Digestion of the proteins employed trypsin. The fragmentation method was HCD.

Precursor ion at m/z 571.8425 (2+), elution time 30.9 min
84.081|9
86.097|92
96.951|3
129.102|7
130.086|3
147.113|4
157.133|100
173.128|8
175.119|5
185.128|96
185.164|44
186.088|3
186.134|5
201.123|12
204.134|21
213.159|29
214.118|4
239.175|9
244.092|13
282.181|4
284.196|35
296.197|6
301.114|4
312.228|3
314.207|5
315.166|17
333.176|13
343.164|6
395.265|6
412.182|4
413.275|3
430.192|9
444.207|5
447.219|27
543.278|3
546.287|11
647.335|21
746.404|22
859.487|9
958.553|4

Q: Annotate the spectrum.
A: immonium K-NH3 84.081, immonium L/I 86.097, y1-H2O 129.102, y1-NH3 130.086, y1 147.113, a2 157.133, int VT-CO 173.128, b2 185.128, int IV-CO 185.164, int VT 201.123, y2 204.134, int IV 213.159, int VN 214.118, int NE 244.092, b3 284.196, int IVT-H2O 296.197, int NEG 301.114, int VIV 312.228, int IVT 314.207, y3-H2O 315.166, y3 333.176, int VIVT 413.275, y4-NH3 430.192, int TVNE 444.207, y4 447.219, y5 546.287, y6 647.335, y7 746.404, y8 859.487, y9 958.553

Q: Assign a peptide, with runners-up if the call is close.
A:
1. AIVIVTVNEGK, 0.99

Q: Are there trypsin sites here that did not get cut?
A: No missed cleavages.